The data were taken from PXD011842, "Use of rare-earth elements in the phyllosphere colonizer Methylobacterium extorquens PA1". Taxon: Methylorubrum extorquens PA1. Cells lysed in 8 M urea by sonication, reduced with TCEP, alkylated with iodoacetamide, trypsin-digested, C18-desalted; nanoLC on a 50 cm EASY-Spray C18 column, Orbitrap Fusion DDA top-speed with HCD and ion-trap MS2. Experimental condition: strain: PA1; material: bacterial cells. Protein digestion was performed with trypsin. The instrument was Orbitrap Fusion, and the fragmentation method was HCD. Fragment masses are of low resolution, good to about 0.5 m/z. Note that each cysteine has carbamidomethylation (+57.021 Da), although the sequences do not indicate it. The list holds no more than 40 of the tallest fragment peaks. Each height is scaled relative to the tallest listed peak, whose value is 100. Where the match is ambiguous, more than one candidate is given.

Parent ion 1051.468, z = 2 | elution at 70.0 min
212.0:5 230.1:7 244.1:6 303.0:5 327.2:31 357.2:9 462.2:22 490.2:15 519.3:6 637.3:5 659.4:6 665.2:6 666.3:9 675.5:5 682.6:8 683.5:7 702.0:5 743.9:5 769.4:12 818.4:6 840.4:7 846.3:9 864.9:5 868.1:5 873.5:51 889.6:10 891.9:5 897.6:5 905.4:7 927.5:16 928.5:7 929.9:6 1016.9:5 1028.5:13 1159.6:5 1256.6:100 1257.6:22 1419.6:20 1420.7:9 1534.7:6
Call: WGLPNDYPMTSASYSEQR (high, 99%)
Explained intensity: 66% | Order not shown by the fragments: W1-G2, P4-N5, S15-E16, Q17-R18
Assignments:
212.0 5 ?
230.1 7 ?
244.1 6 b2
303.0 5 y2
327.2 31 ?
357.2 9 b3
462.2 22 ?
490.2 15 ?
519.3 6 y4
637.3 5 ?
659.4 6 ?
665.2 6 ?
666.3 9 b6-NH3
675.5 5 ?
682.6 8 y5
683.5 7 ?
702.0 5 ?
743.9 5 ?
769.4 12 y6
818.4 6 a7
840.4 7 y7
846.3 9 b7
864.9 5 ?
868.1 5 ?
873.5 51 y15 2+
889.6 10 ?
891.9 5 ?
897.6 5 ?
905.4 7 ?
927.5 16 y8
928.5 7 y8 iso1
929.9 6 y16 2+
1016.9 5 ?
1028.5 13 y9
1159.6 5 y10
1256.6 100 y11
1257.6 22 y11 iso1
1419.6 20 y12
1420.7 9 ?
1534.7 6 y13